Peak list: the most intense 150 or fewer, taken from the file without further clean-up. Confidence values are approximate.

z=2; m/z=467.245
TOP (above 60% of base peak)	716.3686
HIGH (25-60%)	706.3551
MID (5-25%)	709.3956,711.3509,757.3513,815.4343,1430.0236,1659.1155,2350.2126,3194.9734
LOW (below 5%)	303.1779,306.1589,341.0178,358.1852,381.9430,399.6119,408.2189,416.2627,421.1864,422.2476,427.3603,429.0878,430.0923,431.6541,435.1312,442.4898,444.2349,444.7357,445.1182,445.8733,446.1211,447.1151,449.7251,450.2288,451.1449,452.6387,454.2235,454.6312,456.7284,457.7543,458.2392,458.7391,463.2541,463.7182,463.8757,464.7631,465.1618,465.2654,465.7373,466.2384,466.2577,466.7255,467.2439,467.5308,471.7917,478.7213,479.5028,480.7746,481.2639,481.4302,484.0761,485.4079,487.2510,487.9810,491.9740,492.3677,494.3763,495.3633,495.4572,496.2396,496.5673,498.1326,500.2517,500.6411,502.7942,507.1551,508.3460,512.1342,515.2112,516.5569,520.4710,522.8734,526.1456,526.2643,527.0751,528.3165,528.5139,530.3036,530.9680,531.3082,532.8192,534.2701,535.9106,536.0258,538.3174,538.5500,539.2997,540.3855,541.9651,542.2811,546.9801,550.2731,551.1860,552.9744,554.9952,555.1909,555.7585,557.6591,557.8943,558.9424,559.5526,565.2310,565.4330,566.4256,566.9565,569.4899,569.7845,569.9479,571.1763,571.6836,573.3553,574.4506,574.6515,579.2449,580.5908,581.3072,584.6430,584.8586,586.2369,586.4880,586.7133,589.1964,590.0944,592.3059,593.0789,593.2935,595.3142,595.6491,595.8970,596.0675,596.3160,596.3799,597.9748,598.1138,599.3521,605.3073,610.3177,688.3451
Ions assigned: 306.1589 y2, 421.1864 y3, 458.2392 precursor-H2O++, 458.7391 precursor-H2O++ isotope, 467.2439 precursor++, 534.2701 y4, 605.3073 y5, 610.3177 b6-H2O, 688.3451 y6-H2O, 706.3551 y6
Proposed sequence: VQTAIDMR, secure
Modifications: none | Formula: C38H68N12O13S | Calculated monoisotopic mass: 932.4750 Da | Share of listed intensity explained: 15% | Bond coverage: 5 of 7 | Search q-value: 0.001 | From protein: Uridylate kinase (pyrH, Q185S7) | Location: 99-106

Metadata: The biological source of the sample is Clostridioides difficile 630. Experimental condition: strain: 630; method: 15N metabolic labelling; ZIC-HILIC fractionation; nanoLC FT-ICR MS/MS. Protease used: trypsin.